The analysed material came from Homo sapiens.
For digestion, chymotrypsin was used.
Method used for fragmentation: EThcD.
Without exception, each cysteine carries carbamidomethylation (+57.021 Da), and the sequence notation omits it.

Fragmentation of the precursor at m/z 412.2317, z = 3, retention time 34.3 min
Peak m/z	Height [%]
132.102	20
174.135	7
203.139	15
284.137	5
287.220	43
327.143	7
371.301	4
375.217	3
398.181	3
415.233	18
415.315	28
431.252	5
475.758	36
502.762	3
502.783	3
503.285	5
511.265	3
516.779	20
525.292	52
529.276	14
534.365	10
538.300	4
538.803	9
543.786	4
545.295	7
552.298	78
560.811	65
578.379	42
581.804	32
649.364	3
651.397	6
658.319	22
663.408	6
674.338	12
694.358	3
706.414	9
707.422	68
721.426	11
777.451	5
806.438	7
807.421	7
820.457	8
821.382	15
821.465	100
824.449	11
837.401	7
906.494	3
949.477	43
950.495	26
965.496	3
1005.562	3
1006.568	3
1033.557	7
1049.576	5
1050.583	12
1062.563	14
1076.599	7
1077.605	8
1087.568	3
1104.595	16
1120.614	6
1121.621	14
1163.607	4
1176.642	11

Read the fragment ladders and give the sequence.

Neutral precursor mass: 1233.673 Da, from m/z 412.2317 at charge 3+.

y series, read from the C-terminus, starting from water plus a proton (19.018):
y1 132.102: +113.084 = L/I
y2 203.139: +71.037 = A
y4 431.252: +228.113 = perhaps D + L/I, or E + V, or M + P (order unknown)
y5 545.295: +114.043 = N
y6 674.338: +129.043 = E
y7 837.401: +163.063 = Y
y8 965.496: +128.095 = K
From the final y ion to the whole peptide (MH+): 269.18 = perhaps L/I + R (order unknown)

Sequence with mass gaps: [gap 269.18]KYEN[gap 228.113]AL. L = Leu or Ile.

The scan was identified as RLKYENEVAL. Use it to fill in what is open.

RL accounts for the 269.18 gap (calc. 269.185).
EV accounts for the 228.113 gap (calc. 228.111).
Whole peptide: calculated 1233.672 Da, measured 1233.673.

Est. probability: 0.99
Ion assignments: 132.10: y1; 174.14: c1; 203.14: y2; 287.22: c2; 415.23: z4; 415.32: c3; 431.25: y4; 475.76: c7 2+; 516.78: b8 2+; 525.29: c8 2+; 529.28: z5; 543.79: b9-NH3 2+; 545.30: y5; 552.30: b9 2+; 560.81: c9 2+; 578.38: c4; 658.32: z6; 674.34: y6; 706.41: c5-H; 707.42: c5; 820.46: c6-H; 821.38: z7; 821.47: c6; 837.40: y7; 949.48: z8; 965.50: y8; 1049.58: c8; 1062.56: z9; 1120.61: c9